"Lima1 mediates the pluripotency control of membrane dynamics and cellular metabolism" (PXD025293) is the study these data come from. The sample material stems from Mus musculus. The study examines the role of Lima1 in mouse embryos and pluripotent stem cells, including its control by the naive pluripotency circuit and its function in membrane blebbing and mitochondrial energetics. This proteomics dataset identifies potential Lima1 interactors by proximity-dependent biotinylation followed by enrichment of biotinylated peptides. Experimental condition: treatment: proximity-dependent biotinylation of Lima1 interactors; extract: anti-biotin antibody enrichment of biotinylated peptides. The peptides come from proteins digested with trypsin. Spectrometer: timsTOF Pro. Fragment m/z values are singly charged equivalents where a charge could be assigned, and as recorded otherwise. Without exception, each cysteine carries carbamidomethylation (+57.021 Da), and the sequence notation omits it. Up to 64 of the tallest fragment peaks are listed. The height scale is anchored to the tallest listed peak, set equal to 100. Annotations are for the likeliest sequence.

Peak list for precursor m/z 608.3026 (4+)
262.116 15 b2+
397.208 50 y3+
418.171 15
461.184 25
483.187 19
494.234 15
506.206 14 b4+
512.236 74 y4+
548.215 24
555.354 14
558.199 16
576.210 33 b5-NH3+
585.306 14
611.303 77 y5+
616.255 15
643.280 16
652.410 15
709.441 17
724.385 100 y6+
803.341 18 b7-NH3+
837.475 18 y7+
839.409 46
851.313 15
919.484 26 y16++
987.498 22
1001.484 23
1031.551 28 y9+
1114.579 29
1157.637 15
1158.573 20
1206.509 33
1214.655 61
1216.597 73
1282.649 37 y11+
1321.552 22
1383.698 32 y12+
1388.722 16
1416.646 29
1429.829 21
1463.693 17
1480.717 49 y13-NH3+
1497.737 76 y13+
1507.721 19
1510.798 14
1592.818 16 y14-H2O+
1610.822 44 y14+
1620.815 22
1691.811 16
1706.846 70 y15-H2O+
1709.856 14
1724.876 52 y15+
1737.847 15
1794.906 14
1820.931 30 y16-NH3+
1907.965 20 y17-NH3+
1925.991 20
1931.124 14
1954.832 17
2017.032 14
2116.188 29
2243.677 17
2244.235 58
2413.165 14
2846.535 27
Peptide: FNN(-nh3)FSLNLNTNHGHILVDYSK
Estimated confidence: 0.65
Also possible: FN(-nh3)NFSLNLNTNHGHILVDYSK, 0.05
The peaks do not settle the modification site.
Measured neutral mass: 2429.181 Da